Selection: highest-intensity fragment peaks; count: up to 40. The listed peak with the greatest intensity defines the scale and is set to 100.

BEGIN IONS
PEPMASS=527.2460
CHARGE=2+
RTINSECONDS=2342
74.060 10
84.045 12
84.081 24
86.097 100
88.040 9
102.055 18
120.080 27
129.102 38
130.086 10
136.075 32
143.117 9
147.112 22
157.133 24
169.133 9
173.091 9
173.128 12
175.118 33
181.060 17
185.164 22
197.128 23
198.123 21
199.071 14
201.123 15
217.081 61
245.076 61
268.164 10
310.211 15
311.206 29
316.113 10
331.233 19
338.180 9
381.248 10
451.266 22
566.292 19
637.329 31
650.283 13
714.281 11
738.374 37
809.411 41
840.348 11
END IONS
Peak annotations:
imm(L/I): 86.10
a2: 217.08
b2: 245.08
y7: 809.41
y6: 738.37
y1: 175.12
imm(Y): 136.08
y5: 637.33
y3: 451.27
y4: 566.29
imm(E): 102.06
imm(E-H2O): 84.05
imm(T): 74.06
b3: 316.11
y2: 338.18
internal AT: 173.09
a1: 88.04
Best candidate: DEATADLYR, probability 99%
Modified residues: none; Molecular formula: C44H68N12O18; Error: -0.0 ppm; Share of listed intensity explained: 56%; Bond coverage: 7 of 8; Neutral mass: 1052.477 Da; Order taken from the database: D1-E2

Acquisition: Digestion enzyme: trypsin. Spectra were acquired by HCD fragmentation; the instrument was Q Exactive Plus.